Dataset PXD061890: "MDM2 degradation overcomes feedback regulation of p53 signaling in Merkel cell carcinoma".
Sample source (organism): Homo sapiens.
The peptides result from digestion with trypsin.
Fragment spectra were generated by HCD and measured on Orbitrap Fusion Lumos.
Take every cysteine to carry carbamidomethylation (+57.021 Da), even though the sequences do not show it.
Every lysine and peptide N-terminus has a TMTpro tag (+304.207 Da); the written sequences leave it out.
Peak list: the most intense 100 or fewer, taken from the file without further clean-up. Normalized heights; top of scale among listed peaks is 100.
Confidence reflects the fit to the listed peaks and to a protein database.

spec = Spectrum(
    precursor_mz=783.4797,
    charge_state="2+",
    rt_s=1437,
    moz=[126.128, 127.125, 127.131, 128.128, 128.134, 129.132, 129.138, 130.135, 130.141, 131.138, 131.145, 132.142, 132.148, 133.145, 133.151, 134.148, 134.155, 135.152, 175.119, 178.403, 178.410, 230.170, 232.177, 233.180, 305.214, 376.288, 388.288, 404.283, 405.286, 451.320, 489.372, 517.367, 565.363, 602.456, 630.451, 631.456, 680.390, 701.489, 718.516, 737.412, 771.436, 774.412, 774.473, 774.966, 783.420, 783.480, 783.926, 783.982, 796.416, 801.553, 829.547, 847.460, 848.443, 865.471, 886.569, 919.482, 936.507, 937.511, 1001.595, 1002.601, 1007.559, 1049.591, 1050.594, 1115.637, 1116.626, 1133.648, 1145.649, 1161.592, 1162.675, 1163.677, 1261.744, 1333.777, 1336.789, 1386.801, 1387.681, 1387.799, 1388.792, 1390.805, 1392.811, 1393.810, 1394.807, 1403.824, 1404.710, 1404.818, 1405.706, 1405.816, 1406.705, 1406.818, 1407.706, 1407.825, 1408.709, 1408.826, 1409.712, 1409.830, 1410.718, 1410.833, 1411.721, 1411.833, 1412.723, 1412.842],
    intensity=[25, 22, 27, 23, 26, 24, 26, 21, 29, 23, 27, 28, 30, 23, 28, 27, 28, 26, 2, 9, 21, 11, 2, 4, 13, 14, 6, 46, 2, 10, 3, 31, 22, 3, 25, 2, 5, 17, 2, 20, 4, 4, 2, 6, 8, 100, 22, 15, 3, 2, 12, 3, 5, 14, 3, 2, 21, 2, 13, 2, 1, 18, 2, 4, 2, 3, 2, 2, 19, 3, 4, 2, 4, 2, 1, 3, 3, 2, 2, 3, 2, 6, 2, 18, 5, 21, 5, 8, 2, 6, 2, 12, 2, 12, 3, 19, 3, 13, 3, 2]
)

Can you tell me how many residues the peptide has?
Its length is 9 residues.

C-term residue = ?
Residue: lysine (K).

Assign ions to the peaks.
451.320 y1
565.363 y2
680.390 y3
737.412 y4
865.471 y5
936.507 y6
1049.591 y7
1162.675 y8
404.283 b1
517.367 b2
630.451 b3
701.489 b4
829.547 b5
886.569 b6
1001.595 b7
1115.637 b8
847.460 y5-H2O
848.443 y5-NH3
919.482 y6-NH3
1145.649 y8-NH3
376.288 a1
489.372 a2
602.456 a3
801.553 a5
774.473 precursor-H2O++
774.966 precursor-NH3++
783.480 precursor++
305.214 intact tag
126.128 reporter ion
127.125 reporter ion
127.131 reporter ion
128.128 reporter ion
128.134 reporter ion
129.132 reporter ion
129.138 reporter ion
130.135 reporter ion
130.141 reporter ion
131.138 reporter ion
131.145 reporter ion
132.142 reporter ion
132.148 reporter ion
133.145 reporter ion
133.151 reporter ion
134.148 reporter ion
134.155 reporter ion
135.152 reporter ion
405.286 b1 isotope
631.456 b3 isotope
783.982 precursor++ isotope
937.511 y6 isotope
1002.601 b7 isotope
1050.594 y7 isotope
1163.677 y8 isotope

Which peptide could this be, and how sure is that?
VILAQGDNK, 0.99

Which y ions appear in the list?
y1, y2, y3, y4, y5, y6, y7 and y8.

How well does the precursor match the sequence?
+0.9 ppm, based on a calculated m/z of 783.4790.